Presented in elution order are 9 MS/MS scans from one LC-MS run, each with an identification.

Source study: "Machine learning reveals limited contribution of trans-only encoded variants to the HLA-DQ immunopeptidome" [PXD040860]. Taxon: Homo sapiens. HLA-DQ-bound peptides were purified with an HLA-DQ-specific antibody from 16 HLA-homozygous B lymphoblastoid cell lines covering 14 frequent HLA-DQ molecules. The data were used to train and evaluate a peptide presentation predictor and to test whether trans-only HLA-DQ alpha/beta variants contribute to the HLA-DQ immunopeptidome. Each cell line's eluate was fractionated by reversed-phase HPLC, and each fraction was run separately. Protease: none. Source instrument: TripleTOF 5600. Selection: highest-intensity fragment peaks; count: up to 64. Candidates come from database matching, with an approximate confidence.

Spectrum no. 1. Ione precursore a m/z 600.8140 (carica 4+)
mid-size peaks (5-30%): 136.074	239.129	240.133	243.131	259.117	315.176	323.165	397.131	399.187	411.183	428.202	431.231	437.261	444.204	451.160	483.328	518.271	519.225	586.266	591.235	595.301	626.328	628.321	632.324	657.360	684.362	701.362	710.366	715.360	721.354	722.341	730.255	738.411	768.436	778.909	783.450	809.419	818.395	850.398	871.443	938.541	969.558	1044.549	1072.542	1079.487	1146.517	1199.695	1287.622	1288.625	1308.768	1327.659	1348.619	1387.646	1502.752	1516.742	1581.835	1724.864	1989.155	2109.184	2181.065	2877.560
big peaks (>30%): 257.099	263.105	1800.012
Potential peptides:
#1 ADLQKQVTDLEAEREQKQRD - strong
Elemental formula: C98H166N32O38
Bonds covered: 7 of 19
Stretches of unproven order: A1-Q4, K5-Q6, E11-E13, R14-D20
Peak labels: 809.419 (y13++), 721.354 (b13++), 684.362 (b6+), 701.362 (y11++), 1516.742 (y12+), 1288.625 (y10+), 850.398 (y14-NH3++), 783.450 (b7+), 428.202 (b4+), 411.183 (b4-NH3+)

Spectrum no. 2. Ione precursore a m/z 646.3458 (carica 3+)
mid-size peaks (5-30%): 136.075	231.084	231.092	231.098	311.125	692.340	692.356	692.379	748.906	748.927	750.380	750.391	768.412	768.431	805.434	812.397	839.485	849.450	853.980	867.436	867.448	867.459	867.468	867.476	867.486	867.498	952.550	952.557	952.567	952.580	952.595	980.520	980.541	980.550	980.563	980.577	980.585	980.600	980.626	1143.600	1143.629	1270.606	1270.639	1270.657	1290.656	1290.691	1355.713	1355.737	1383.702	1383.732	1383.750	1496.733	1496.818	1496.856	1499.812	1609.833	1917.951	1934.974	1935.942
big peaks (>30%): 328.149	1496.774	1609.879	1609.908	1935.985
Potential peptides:
#1 AKKDEPKSGEEALIIPPD - strong
Elemental formula: C85H141N21O30
Bonds covered: 7 of 17
Stretches of unproven order: A1-K3, D4-E10, E11-A12, P17-D18
Peak labels: 328.149 (y3+), 1609.879 (b15+), 1496.774 (b14+), 231.098 (y2+), 805.434 (b15++), 1609.833 (y15+), 867.486 (y8+), 867.459 (b8-NH3+), 692.356 (b13++), 1383.702 (b13+), 1270.639 (b12+), 853.980 (b16++), 1355.713 (a13+), 849.450 (y8-H2O+), 748.906 (b14++)

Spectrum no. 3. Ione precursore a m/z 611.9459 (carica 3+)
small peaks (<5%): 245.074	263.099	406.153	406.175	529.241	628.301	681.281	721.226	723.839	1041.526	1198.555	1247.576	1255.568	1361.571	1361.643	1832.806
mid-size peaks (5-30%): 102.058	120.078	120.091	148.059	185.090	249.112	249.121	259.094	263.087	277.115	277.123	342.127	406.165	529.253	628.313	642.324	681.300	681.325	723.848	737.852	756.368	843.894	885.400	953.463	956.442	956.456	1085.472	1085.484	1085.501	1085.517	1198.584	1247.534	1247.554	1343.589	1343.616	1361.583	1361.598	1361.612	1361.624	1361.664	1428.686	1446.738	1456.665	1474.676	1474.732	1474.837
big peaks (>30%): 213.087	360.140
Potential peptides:
#1 FEEAEQVREENLPDE - very strong
Elemental formula: C77H116N20O32
Bonds covered: 7 of 14
Stretches of unproven order: F1-E2, A4-E10
Peak labels: 360.140 (y3+), 213.087 (internal PD), 737.852 (b12++), 249.121 (a2+), 263.087 (y2+), 681.300 (b11++), 342.127 (y3-H2O+), 1474.676 (b12+), 277.115 (b2+), 1361.598 (b11+), 120.078 (imm. F), 1456.665 (b12-H2O+), 148.059 (y1+), 1247.554 (b10+), 185.090 (internal PD-CO), 1343.589 (b11-H2O+), 406.165 (b3+), 1428.686 (y12+), 843.894 (b14++), 259.094 (internal EE), 102.058 (imm. E), 529.241 (internal REEN), 245.074 (y2-H2O+)

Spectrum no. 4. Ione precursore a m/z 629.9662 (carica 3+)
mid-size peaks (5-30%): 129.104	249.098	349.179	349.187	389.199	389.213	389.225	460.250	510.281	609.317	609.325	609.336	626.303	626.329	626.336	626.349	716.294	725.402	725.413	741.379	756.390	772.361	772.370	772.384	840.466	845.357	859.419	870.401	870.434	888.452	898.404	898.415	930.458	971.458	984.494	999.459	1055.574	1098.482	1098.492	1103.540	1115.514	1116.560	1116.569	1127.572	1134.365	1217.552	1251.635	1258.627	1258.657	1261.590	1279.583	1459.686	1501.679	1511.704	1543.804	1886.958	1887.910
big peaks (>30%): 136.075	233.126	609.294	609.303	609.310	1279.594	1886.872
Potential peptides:
#1 IDNKGIDSDASYPYKAM - strong
Elemental formula: C82H126N20O29S
Bonds covered: 6 of 16
Stretches of unproven order: I1-D7, S8-D9, P13-Y14, K15-M17
Peak labels: 136.075 (imm. Y), 609.310 (y5+), 1098.492 (b11-H2O+), 859.419 (y7+), 349.187 (y3+), 1887.910 (precursor+), 1115.514 (y10-NH3+), 772.370 (y6+), 1261.590 (b12-H2O+), 1116.560 (b11+), 510.281 (b5-H2O+), 1279.583 (b12+), 460.250 (internal PYKA), 389.225 (internal PYK), 930.458 (y8+), 756.390 (b7+)

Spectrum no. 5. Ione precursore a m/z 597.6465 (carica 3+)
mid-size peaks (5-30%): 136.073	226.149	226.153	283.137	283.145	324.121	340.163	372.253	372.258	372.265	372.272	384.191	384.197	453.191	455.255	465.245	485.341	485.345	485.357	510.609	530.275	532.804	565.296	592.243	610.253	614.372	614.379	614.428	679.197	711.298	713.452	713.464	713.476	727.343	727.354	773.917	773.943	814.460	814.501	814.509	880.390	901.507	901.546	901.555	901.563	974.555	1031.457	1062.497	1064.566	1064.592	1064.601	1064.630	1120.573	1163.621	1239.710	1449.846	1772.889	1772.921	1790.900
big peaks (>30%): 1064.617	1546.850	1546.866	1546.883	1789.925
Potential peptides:
#1 EDPANTVYSTVEIPKK - very strong
Elemental formula: C79H127N19O28
Bonds covered: 10 of 15
Stretches of unproven order: E1-D2, A4-T6, P14-K16
Peak labels: 1546.850 (y14+), 1790.900 (precursor+), 372.258 (y3+), 1449.846 (y13+), 136.073 (imm. Y), 901.546 (y8+), 773.917 (y14++), 713.452 (y6+), 283.137 (internal PAN), 610.253 (b6-H2O+), 384.191 (internal PANT), 727.343 (b7+), 532.804 (y9++), 614.379 (y5+), 1064.601 (y9+), 814.501 (y7+), 324.121 (b3-H2O+), 1163.621 (y10+), 485.345 (y4+)

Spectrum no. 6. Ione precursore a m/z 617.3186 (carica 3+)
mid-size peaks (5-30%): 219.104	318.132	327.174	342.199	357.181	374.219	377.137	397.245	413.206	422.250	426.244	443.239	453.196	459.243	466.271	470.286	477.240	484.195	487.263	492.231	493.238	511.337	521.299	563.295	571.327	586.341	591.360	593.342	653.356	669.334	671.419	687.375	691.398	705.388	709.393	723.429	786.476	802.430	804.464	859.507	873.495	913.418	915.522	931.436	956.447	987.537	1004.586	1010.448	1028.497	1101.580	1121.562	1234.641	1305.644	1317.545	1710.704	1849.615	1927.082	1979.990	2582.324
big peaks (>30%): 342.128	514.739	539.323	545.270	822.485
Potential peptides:
#1 LPGTAVPSVPEDAAPASRD - strong
Elemental formula: C79H128N22O29
Bonds covered: 6 of 18
Stretches of unproven order: L1-V6, P7-S8, E11-A13, P15-D19
Peak labels: 545.270 (y5+), 822.485 (b9+), 514.739 (y10++), 342.128 (internal PED), 539.323 (b6+), 1028.497 (y10+), 931.436 (y9+), 913.418 (y9-H2O+), 804.464 (b9-H2O+), 426.244 (internal PGTAV), 327.174 (internal PGTA), 669.334 (y7-H2O+), 521.299 (b6-H2O+), 1010.448 (y10-H2O+), 723.429 (b8+), 705.388 (b8-H2O+), 413.206 (internal SVPE), 1305.644 (b14+), 422.250 (b5-H2O+), 1234.641 (b13+)

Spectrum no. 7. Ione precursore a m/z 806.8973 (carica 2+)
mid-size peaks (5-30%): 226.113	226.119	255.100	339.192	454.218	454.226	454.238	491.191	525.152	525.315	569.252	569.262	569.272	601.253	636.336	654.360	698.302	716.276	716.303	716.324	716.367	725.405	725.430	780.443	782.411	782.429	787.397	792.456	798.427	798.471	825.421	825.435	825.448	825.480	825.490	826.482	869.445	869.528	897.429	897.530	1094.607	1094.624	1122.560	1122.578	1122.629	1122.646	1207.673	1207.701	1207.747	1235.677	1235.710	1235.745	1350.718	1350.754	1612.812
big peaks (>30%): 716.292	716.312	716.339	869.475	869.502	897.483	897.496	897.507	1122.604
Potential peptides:
#1 DRAPLTATAPQLDDE - strong
Elemental formula: C67H109N19O27
Bonds covered: 6 of 14
Stretches of unproven order: D1-T6, T8-A9, P10-Q11, D14-E15
Peak labels: 897.483 (b9+), 716.312 (y6+), 869.475 (a9+), 569.262 (internal PQLDD), 454.226 (internal PQLD), 698.302 (y6-H2O+), 1235.677 (b12+), 491.191 (y4+), 1094.607 (a11+), 636.336 (b6-H2O+), 725.405 (b7+), 601.253 (y5-H2O+), 1350.718 (b13+), 1207.673 (a12+), 1122.578 (b11+), 654.360 (b6+)

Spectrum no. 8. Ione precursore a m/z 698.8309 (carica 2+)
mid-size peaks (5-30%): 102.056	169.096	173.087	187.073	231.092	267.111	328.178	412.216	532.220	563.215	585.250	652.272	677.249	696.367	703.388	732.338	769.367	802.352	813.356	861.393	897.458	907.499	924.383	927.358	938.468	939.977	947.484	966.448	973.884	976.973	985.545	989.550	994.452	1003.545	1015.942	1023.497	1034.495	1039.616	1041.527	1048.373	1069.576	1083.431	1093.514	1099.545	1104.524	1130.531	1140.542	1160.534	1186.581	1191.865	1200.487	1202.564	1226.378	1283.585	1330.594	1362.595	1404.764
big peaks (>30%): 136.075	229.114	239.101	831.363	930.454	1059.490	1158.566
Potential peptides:
#1 VEVPTTSDTEVYG - strong
Elemental formula: C60H93N13O25
Bonds covered: 5 of 12
Stretches of unproven order: V1-E2, P4-T9, Y12-G13
Peak labels: 1158.566 (b11+), 1059.490 (b10+), 930.454 (b9+), 239.101 (y2+), 229.114 (b2+), 136.075 (imm. Y), 1140.542 (b11-H2O+), 696.367 (b7-H2O+), 328.178 (b3+), 102.056 (imm. E)

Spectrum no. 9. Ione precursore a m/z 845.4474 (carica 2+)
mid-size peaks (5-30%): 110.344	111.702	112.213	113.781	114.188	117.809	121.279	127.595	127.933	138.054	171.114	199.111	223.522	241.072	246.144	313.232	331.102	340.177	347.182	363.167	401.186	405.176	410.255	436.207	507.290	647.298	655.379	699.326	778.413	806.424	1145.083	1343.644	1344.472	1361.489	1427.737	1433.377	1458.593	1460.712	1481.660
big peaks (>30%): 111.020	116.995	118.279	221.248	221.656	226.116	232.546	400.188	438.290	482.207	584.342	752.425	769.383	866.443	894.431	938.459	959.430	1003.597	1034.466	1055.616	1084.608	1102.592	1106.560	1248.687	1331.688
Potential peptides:
#1 AIEQPPTSNPAPQIVQ - strong
Elemental formula: C74H120N20O25
Bonds covered: 7 of 15
Stretches of unproven order: A1-Q4, P5-S8, P12-Q13, V15-Q16
Peak labels: 584.342 (y5+), 1248.687 (y12+), 752.425 (y7+), 1106.560 (b11+), 938.459 (b9+), 400.188 (internal PTSN), 1331.688 (b13+), 866.443 (y8+), 655.379 (y6+), 507.290 (internal PAPQI), 246.144 (y2+), 806.424 (b8-H2O+), 1427.737 (b14-NH3+)